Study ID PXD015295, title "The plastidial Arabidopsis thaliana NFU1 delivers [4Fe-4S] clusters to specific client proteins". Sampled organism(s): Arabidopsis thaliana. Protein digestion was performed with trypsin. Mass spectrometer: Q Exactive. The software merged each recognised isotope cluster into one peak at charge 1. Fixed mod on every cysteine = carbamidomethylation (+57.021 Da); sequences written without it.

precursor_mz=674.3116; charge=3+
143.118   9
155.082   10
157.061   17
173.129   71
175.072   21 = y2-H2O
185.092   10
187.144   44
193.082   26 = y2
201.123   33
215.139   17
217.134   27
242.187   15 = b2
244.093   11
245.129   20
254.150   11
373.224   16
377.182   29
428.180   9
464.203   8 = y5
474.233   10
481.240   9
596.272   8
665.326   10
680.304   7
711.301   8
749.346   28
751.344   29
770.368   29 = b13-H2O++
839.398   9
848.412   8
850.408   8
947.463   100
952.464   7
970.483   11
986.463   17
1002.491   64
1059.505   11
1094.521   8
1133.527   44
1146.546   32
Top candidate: IKFSQQETM(+15.99)LSM(+15.99)TPSSSS
Confidence in the match: uncertain, 60%